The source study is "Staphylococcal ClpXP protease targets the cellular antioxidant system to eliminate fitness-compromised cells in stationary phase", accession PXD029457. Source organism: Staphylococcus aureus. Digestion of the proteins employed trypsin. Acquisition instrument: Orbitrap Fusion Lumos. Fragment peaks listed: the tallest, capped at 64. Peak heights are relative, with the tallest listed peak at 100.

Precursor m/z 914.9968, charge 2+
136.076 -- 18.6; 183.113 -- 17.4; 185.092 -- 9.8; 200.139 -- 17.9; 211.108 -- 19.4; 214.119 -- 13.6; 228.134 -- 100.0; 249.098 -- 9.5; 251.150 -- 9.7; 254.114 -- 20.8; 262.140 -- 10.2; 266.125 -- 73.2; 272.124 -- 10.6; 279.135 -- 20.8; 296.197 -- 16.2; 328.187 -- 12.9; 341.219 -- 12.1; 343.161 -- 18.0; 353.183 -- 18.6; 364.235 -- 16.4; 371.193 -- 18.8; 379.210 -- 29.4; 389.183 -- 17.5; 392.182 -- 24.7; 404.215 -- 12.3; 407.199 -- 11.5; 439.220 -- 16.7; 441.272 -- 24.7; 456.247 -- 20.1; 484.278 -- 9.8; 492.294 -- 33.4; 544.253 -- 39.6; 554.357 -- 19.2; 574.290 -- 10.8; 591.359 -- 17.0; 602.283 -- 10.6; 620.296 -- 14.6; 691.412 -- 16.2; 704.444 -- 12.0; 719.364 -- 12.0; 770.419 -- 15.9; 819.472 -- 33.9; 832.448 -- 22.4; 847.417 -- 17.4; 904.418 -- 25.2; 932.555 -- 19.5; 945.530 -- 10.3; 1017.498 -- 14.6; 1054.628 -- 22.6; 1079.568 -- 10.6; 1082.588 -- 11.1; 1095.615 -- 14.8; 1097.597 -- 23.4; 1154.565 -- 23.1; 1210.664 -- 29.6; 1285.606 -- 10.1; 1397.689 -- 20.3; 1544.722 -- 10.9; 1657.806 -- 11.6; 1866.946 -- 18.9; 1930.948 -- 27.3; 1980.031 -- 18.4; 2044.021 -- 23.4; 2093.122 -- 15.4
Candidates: {"LNLDYLDLVLIHQPY": "low", "LNLDYIDLVLIHQPY": "low"}
Observed mass: 1827.979 Da
Interpreted peaks for the first candidate: 228.134 is b2; 544.253 is y4; 492.294 is internal LIHQ; 1210.664 is y10; 379.210 is internal IHQ; 392.182 is internal LDY; 441.272 is internal LDLV; 1097.597 is y9; 279.135 is y2; 456.247 is b4; 211.108 is b2-NH3; 136.076 is Imm-Y; 343.161 is internal NLD; 200.139 is a2; 389.183 is y3-H2O; 847.417 is b7; 439.220 is b4-NH3; 364.235 is internal LIH; 770.419 is y6; 328.187 is internal DLV; 341.219 is b3; 407.199 is y3; 602.283 is b5-NH3